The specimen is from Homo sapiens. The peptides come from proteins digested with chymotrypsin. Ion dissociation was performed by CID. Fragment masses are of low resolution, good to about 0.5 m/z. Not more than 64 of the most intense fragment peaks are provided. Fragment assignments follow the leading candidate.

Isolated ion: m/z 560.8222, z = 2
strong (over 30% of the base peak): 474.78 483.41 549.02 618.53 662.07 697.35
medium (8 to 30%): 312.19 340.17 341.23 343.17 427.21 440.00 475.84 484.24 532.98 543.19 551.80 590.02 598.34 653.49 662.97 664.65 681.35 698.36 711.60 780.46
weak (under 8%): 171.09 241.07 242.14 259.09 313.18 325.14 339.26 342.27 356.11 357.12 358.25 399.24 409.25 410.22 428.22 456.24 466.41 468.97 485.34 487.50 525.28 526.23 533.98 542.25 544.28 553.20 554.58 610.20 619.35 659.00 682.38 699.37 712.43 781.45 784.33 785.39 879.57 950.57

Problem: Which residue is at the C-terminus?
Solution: The residue is phenylalanine (F).

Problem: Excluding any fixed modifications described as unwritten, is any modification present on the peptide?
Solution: No, none to report.

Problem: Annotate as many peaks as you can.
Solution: y(7) = 780.46 | y(6) = 681.35 | precursor-H2O^2+ = 551.80 | b(3) = 242.14 | y(7) iso1 = 781.45 | y(5) = 553.20 | y(9) = 950.57 | y(8) = 879.57 | b(2) = 171.09 | y(6) iso1 = 682.38

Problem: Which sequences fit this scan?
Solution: AVAVVKKDSGF
Match probability: 99%

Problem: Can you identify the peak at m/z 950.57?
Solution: m/z 950.57 is labelled y(9), which refers to the last 9 residues (AVVKKDSGF), charge 1+.

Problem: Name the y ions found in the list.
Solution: y5, y6, y7, y8 and y9.